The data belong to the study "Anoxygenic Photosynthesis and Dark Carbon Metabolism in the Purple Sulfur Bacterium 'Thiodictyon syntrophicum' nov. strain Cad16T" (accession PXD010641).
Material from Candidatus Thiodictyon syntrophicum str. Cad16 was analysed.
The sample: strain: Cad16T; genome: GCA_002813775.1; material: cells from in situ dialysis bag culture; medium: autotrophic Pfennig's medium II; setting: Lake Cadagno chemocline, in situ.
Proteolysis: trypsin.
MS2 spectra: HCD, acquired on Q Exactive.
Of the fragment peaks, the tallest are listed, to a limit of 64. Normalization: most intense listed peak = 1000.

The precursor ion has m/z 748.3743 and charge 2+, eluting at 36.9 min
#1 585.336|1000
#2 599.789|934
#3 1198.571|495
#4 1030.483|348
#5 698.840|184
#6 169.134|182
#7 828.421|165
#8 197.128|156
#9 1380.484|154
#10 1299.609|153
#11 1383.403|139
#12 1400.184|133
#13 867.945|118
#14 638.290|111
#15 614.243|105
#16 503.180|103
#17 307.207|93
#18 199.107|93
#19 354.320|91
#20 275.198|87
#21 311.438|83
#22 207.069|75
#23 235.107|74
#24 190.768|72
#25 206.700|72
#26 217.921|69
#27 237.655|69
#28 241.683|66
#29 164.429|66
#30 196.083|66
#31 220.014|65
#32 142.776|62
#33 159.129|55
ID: VPTPASDQDPELAR, 0.90
Formula: C63H102N18O24
Monoisotopic mass: 1494.7314 Da
Intensity explained: 66%
Cleavages seen: 6 of 13
Source protein: Response regulatory domain-containing protein (THSYN_28460, A0A2K8UHA6)
Species: Candidatus Thiodictyon
Fragment annotation: 585.34 y5, 828.42 y7, 1030.48 y9, 1198.57 y11, 599.79 y11++, 1299.61 y12, 698.84 y13++, 197.13 b2, 169.13 a2, 199.11 internal PT, 614.24 internal PASDQD